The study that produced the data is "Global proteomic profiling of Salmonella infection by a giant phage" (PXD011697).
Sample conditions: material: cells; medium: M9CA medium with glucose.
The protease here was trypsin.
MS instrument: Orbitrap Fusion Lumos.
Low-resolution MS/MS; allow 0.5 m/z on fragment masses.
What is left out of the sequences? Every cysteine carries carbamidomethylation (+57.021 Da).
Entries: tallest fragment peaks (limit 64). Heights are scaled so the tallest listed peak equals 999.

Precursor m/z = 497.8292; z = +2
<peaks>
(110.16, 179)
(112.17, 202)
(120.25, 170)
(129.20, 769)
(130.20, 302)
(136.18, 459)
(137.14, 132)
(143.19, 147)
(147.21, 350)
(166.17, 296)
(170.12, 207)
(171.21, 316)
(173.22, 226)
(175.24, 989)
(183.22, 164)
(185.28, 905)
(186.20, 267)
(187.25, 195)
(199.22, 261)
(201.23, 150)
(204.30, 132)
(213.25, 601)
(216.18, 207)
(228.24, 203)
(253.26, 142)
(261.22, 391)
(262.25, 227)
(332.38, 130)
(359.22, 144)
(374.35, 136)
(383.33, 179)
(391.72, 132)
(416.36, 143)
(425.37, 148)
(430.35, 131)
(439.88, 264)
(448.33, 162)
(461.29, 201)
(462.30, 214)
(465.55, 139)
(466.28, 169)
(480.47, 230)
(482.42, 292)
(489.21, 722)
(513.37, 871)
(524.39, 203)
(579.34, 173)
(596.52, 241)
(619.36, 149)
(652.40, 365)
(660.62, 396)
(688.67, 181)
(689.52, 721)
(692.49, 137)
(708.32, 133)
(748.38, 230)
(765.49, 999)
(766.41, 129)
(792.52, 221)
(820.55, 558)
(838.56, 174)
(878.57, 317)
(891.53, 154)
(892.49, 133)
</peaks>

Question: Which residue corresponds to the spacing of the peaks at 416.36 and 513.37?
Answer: The two peaks differ by 97.01; this matches proline (P), residue mass 97.05.

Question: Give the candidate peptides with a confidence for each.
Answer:
* VLLRPLQR | very strong

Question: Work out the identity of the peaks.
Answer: 175.24 (y1), 416.36 (y3), 513.37 (y4), 448.33 (y7++), 213.25 (b2), 482.42 (b4), 692.49 (b6), 820.55 (b7), 185.28 (a2), 489.21 (p-H2O++)